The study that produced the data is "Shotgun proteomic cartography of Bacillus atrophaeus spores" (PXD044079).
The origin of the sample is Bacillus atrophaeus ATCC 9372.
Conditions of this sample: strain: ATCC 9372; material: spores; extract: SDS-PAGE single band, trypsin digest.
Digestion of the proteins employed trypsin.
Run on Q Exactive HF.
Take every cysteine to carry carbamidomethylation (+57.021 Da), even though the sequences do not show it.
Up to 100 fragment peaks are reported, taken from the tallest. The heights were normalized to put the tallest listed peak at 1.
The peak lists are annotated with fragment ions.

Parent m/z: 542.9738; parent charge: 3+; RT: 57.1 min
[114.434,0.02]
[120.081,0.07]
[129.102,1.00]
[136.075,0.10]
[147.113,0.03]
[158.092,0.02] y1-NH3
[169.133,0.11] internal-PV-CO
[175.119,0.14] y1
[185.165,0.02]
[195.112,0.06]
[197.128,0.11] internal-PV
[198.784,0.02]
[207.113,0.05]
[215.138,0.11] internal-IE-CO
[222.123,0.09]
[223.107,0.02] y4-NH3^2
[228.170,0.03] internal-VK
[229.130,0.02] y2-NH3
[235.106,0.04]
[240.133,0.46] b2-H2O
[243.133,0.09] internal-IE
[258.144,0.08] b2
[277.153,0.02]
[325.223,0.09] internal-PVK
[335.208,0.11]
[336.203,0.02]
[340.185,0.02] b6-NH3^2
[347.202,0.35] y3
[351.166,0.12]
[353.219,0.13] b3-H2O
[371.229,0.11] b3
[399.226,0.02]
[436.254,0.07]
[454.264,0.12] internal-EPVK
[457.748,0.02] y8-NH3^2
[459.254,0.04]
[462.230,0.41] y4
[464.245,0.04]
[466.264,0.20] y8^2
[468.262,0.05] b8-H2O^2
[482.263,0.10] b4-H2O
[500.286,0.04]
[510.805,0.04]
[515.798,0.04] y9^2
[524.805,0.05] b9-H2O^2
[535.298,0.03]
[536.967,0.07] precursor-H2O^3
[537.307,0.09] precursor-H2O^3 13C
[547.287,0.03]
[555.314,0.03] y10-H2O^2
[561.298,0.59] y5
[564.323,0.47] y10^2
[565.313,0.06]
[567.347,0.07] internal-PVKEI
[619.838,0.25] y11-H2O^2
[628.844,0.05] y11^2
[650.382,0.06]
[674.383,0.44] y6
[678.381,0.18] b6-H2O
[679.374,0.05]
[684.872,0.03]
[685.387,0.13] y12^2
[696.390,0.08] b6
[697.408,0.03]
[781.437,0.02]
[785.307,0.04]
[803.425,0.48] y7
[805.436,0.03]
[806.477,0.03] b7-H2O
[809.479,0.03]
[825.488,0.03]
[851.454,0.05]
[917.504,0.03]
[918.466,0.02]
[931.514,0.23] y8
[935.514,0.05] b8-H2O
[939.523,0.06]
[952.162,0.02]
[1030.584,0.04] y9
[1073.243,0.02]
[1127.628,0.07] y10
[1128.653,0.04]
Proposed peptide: EKIEPVKEIVDTAR
Estimated confidence: confident, 99%
Runners-up: -
Calculated monoisotopic mass: 1625.8988 Da
Matched intensity: 70%
Backbone bonds with an ion: 11 of 13
From protein: Peptidase T (pepT, A0ABM5M2F4)
Order not shown by the fragments: E1-K2, T12-A13